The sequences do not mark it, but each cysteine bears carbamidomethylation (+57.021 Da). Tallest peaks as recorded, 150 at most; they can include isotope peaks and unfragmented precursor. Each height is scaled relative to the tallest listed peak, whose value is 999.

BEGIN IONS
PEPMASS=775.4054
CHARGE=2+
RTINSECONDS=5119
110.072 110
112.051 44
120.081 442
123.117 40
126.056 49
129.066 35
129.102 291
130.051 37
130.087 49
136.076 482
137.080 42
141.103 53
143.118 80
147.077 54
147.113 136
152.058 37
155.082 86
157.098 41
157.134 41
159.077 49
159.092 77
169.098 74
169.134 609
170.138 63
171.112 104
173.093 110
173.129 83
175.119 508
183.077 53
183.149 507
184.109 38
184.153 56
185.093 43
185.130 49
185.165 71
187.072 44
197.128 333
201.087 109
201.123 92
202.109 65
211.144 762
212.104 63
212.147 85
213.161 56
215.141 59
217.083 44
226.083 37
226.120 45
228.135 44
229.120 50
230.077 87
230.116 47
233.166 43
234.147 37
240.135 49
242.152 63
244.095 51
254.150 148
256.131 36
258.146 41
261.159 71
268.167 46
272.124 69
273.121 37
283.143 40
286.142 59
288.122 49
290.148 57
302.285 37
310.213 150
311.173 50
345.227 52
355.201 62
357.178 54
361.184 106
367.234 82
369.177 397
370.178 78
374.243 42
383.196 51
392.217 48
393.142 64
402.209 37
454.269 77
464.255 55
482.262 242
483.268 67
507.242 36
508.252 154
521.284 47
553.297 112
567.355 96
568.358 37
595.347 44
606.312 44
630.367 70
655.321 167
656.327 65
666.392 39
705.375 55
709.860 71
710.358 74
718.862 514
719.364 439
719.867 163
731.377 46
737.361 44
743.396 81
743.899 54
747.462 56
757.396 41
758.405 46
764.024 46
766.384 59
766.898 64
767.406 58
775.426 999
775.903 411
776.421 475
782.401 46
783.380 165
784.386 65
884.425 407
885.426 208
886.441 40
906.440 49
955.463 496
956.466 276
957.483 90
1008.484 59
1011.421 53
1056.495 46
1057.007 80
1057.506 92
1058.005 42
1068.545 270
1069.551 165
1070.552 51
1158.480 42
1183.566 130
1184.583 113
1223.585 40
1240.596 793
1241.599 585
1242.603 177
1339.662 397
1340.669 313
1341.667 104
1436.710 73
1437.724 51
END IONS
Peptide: LPVGDLATQFFADR
Chance of being right: 0.99
Next best: none found
Bonds covered: 13 of 13
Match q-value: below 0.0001
Protein match: T-complex protein 1 subunit eta (Esi_0054_0062, D7G400)
Precursor neutral mass: 1548.796 Da
Residues the ladder does not order: none
Annotation: 120.081 F immonium, 129.102 internal VG-CO, 155.082 internal AT-H2O, 157.098 internal VG, 157.134 internal LA-CO, 159.077 internal AD-CO, 169.134 internal PV-CO, 170.138 internal PV-CO 13C, 173.093 internal AT, 175.119 y(1), 183.149 a(2), 184.153 a(2) 13C, 185.130 internal LA, 187.072 internal AD, 197.128 internal PV, 201.123 internal DL-CO, 211.144 b(2), 212.104 internal TQ-H2O, 212.147 b(2) 13C, 229.120 internal DL, 230.116 internal TQ, 254.150 internal PVG, 272.124 internal VGD, 273.121 y(2)-NH3, 286.142 internal GDL, 290.148 y(2), 310.213 b(3), 357.178 internal GDLA, 361.184 y(3), 367.234 b(4), 369.177 internal PVGD, 370.178 internal PVGD 13C, 454.269 a(5), 464.255 b(5)-H2O, 482.262 b(5), 483.268 b(5) 13C, 508.252 y(4), 553.297 internal PVGDLA, 595.347 b(6), 655.321 y(5), 656.327 y(5) 13C, 709.860 y(13)-H2O++, 710.358 y(13)-H2O++ 13C, 718.862 y(13)++, 719.364 y(13)++ 13C, 719.867 y(13)++ 13C2, 766.898 precursor-NH3++, 767.406 precursor-NH3++ 13C, 783.380 y(6), 784.386 y(6) 13C, 884.425 y(7), 885.426 y(7) 13C, 955.463 y(8), 956.466 y(8) 13C, 1068.545 y(9), 1069.551 y(9) 13C, 1070.552 y(9) 13C2, 1183.566 y(10), 1240.596 y(11), 1241.599 y(11) 13C, 1242.603 y(11) 13C2, 1339.662 y(12), 1340.669 y(12) 13C, 1341.667 y(12) 13C2, 1436.710 y(13), 1437.724 y(13) 13C

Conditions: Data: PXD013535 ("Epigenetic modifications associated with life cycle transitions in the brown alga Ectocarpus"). Taxonomy: Ectocarpus siliculosus. The sample: strain: Ec32; material: histones from isolated nuclei; extract: acid-extracted histones, SDS-PAGE gel band, protease digest. Proteins were digested with trypsin. MS2 spectra: HCD, acquired on Q Exactive HF-X.